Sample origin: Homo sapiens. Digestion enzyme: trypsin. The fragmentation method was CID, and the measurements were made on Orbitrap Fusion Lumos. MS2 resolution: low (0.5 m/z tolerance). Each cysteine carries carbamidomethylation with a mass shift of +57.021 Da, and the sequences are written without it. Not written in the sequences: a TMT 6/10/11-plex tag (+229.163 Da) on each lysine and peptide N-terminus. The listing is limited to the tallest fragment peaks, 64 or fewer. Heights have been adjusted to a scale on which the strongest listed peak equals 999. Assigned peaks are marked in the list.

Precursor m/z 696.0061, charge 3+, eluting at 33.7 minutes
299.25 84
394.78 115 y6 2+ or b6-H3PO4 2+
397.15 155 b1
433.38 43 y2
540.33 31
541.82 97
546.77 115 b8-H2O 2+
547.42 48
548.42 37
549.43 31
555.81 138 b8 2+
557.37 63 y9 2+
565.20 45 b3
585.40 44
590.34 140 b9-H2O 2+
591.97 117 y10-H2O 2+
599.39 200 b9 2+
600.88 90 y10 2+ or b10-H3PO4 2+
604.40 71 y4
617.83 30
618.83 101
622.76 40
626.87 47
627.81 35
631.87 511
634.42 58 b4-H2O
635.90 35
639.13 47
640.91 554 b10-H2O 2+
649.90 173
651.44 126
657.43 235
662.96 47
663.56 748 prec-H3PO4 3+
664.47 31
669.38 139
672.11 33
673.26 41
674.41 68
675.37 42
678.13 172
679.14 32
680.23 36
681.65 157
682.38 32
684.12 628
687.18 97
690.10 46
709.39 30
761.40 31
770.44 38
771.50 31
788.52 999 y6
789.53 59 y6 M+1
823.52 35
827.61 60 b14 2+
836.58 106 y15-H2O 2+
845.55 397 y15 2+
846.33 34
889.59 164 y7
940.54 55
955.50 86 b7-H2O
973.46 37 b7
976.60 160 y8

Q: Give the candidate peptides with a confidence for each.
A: {"S(ph)PASSFSHSTPSGNGK": "confident, 98%"}

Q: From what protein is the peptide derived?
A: Microtubule-associated protein 1A (MAP1A, P78559), residues 1288 to 1303.

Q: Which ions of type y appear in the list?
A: y2, y4, y6, y7, y8, y9 and y15.

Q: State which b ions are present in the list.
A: b1, b3, b7, b8, b9 and b14.

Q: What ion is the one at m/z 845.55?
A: The m/z 845.55 peak is y15 2+, meaning the last 15 residues (PASSFSHSTPSGNGK), charge 2+.